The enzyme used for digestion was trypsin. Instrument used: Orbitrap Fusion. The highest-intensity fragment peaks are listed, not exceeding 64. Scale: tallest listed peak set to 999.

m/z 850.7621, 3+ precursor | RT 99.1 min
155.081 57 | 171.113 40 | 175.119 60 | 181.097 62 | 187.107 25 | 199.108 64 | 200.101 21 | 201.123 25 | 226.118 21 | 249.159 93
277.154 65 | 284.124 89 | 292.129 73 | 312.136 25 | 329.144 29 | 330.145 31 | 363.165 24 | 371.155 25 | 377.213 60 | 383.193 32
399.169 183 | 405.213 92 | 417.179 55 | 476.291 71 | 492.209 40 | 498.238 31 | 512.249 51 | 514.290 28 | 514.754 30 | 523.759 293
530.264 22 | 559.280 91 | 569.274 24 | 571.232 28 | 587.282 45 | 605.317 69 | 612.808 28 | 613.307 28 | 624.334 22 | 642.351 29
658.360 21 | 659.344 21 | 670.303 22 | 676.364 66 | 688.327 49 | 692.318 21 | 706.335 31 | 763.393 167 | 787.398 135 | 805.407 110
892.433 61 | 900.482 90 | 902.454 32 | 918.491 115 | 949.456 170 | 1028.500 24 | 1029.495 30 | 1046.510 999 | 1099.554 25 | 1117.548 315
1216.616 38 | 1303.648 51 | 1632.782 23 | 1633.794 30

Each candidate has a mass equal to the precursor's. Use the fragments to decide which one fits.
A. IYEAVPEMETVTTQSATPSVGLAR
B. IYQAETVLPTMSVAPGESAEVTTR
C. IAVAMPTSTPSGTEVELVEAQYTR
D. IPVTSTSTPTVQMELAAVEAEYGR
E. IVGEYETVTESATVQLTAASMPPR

Answer: B
The b and y ion matches total 2 for A, 18 for B, 1 for C, 1 for D and 1 for E.

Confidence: 99%
Peak identities: {"internal PG": 155.081, "internal VA": 171.113, "y1": 175.119, "internal PT-18": 181.097, "internal SV": 187.107, "internal PT": 199.108, "internal QA": 200.101, "internal TV": 201.123, "internal APG": 226.118, "a2": 249.159, "b2": 277.154, "internal PGE": 284.124, "internal YQ": 292.129, "internal PTM-18": 312.136, "internal QAE": 329.144, "internal PTM": 330.145, "internal YQA": 363.165, "internal PGES": 371.155, "y3": 377.213, "b3": 405.213, "internal PTMS": 417.179, "internal YQAE": 492.209, "y10-18(2+)": 514.754, "y10(2+)": 523.759, "y11(2+)": 559.280, "internal PGESAE": 571.232, "b5-18": 587.282, "y6": 676.364, "b6-18": 688.327, "b6": 706.335, "y7": 763.393, "b7-18": 787.398, "b7": 805.407, "y8": 892.433, "b8-18": 900.482, "b8": 918.491, "y9": 949.456, "y10-18": 1028.500, "y10-18 iso1": 1029.495, "y10": 1046.510, "y11": 1117.548, "y12": 1216.616, "y13": 1303.648, "y16": 1632.782, "y16 iso1": 1633.794}